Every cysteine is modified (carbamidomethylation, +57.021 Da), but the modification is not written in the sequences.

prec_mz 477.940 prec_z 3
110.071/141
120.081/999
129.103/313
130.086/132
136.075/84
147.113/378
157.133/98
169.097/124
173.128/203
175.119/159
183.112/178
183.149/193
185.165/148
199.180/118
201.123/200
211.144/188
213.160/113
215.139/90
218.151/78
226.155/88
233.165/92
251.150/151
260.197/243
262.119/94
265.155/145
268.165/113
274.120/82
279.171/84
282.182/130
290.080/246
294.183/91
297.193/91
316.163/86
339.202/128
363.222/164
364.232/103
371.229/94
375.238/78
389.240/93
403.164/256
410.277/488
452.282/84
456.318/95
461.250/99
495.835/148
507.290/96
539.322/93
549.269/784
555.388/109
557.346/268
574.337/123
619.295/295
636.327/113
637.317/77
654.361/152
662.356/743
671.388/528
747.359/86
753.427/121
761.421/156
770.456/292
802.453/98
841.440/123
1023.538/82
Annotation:
mz,ion
147.113,y1 +K
260.197,y2 +I
389.240,y3 +E
549.269,y4 +C
662.356,y5 +L
761.421,y6 +V
226.155,b2 +KP
297.193,b3 +A
410.277,b4 +L
557.346,b5 +F
671.388,b6 +N
770.456,b7 +V
129.103,y1-H2O
130.086,y1-NH3
371.229,y3-H2O
654.361,b6-NH3
753.427,b7-NH3
169.097,internal-PA
185.165,internal-VL-CO
213.160,internal-VL
262.119,internal-FN
274.120,internal-LC
282.182,internal-PAL
290.080,internal-CE
403.164,internal-LCE
120.081,Imm-F
Interpretation: KPALFNVLCEIK - high
Chemical formula: C66H110N16O17S
Calculated monoisotopic mass: 1430.7956 Da
Matched intensity: 60%
Bonds covered: 10 of 11
Residues the ladder does not order: K1-P2

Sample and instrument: The sample: run type: standard. These are HCD spectra. The peptides are synthetic standards.